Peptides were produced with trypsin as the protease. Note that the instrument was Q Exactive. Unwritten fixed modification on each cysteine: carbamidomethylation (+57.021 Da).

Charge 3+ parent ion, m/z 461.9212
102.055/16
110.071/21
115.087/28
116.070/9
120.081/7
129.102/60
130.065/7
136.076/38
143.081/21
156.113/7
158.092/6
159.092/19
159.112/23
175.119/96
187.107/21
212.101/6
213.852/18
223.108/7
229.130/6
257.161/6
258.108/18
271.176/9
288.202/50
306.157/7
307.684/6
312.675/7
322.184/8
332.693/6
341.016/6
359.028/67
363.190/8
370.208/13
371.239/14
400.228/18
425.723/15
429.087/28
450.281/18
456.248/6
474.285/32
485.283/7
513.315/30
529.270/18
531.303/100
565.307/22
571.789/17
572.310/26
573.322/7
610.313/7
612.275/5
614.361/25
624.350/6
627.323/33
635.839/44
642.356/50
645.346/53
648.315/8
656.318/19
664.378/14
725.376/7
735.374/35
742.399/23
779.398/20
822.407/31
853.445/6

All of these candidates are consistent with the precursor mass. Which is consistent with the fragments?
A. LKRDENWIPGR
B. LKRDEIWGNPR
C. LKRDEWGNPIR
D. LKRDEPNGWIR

Selected: D, LKRDEPNGWIR.

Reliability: very high
Matched peaks: 175.119 y1 | 288.202 y2 | 474.285 y3 | 531.303 y4 | 645.346 y5 | 742.399 y6 | 571.789 y9++ | 635.839 y10++ | 513.315 b4 | 257.161 b4++ | 642.356 b5 | 370.208 b6++ | 853.445 b7 | 158.092 y1-NH3 | 271.176 y2-NH3 | 229.130 y3-NH3++ | 725.376 y6-NH3 | 363.190 y6-NH3++ | 627.323 y10-NH3++ | 624.350 b5-H2O | 312.675 b5-H2O++ | 614.361 a5 | 456.248 parent-NH3+++ | 212.101 PN internal | 400.228 KRD internal | 529.270 KRDE internal | 102.055 imm. E | 159.092 imm. W